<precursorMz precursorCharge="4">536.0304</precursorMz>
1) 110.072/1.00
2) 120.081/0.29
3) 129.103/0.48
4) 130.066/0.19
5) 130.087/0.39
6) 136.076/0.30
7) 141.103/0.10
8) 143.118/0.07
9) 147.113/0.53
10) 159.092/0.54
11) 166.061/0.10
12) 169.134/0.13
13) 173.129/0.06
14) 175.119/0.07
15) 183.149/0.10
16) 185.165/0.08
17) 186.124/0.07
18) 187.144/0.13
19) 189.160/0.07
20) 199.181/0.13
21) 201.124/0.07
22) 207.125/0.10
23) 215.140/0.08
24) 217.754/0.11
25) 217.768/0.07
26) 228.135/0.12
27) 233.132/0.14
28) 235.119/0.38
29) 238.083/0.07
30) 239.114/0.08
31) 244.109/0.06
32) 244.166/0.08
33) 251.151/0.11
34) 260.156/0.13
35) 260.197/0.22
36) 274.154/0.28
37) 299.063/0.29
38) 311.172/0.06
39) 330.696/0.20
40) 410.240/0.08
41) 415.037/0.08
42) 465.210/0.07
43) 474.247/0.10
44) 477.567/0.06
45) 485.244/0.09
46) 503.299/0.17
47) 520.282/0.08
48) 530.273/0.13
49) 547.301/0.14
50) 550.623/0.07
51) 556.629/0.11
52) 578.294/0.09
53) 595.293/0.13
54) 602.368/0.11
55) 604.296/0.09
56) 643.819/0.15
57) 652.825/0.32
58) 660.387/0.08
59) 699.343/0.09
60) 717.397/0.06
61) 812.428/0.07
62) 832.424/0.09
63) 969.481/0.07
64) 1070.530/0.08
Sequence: M(+15.99)LNVHLLPHTHDDVGWLK
ID confidence: 0.98
Other contenders: nothing close
Modified residues: oxidation on M1 | Calculated monoisotopic mass: 2140.0888 Da | Explained intensity: 59% | Measured neutral mass: 2140.092 Da | Cleavage: one end was not made by the enzyme | Stretches of unproven order: M1-V4, H5-L7, G15-W16
Peak annotations: 147.11 is y(1), 260.20 is y(2), 503.30 is y(4), 602.37 is y(5), 717.40 is y(6), 832.42 is y(7), 969.48 is y(8), 485.24 is y(8)(2+), 1070.53 is y(9), 604.30 is y(10)(2+), 652.83 is y(11)(2+), 556.63 is y(14)(3+), 129.10 is y(1)-18, 130.09 is y(1)-17, 595.29 is y(10)-18(2+), 643.82 is y(11)-18(2+), 311.17 is b(3)-64, 410.24 is b(4)-64, 547.30 is b(5)-64, 660.39 is b(6)-64, 233.13 is a(2), 207.13 is int(PH-28), 228.14 is int(LN), 235.12 is int(PH), 239.11 is int(HT), 244.11 is int(GW), 251.15 is int(HL), 110.07 is H immonium, 159.09 is W immonium

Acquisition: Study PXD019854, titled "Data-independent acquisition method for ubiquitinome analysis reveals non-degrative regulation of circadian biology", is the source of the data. The sample was prepared from Homo sapiens. Sample details: strain: U2OS; material: cells; treatment: MG132 (proteasome inhibitor); dose: 10 µM; time: 4 h; medium: DMEM with 10% fetal bovine serum; extract: diGly (K-ε-GG) antibody enrichment; fraction: pool P1. Protein cleavage by trypsin. Precursors were fragmented using HCD; instrument: Q Exactive.